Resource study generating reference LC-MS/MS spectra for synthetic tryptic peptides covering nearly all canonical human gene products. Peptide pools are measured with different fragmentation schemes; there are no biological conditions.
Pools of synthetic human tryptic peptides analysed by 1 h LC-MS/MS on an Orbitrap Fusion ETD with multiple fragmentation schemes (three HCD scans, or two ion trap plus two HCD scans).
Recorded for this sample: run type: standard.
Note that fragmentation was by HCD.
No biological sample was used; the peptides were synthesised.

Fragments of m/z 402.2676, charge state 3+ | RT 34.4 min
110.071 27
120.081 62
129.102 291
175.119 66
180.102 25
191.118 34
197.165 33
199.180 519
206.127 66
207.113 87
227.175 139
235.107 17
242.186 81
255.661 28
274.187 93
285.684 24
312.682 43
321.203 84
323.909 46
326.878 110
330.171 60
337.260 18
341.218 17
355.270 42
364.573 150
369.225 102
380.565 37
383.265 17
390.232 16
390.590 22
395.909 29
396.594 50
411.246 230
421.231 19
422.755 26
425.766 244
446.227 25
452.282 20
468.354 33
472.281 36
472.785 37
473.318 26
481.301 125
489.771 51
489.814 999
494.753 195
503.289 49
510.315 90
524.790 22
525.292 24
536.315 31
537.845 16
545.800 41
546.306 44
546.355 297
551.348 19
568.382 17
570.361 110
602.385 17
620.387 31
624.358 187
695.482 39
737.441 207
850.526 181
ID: LLKLLNVHVR - 0.99
Chemical formula: C56H101N17O12; Error: -0.5 ppm; Cleavages seen: 9 of 9; Measured neutral mass: 1203.781 Da; Stretches of unproven order: none
Fragment assignments: 110.071 is imm(H) | 175.119 is y1 | 199.180 is a2 | 206.127 is y3++ | 227.175 is b2 | 242.186 is int. LK | 255.661 is y4++ | 274.187 is y2 | 312.682 is y5++ | 326.878 is y8+++ | 337.260 is b3-H2O | 341.218 is int. LLN | 355.270 is b3 | 364.573 is y9+++ | 369.225 is y6++ | 396.594 is p-NH3+++ | 411.246 is y3 | 425.766 is y7++ | 468.354 is b4 | 481.301 is y8-NH3++ | 489.814 is y8++ | 510.315 is y4 | 537.845 is y9-NH3++ | 546.355 is y9++ | 624.358 is y5 | 695.482 is b6 | 737.441 is y6 | 850.526 is y7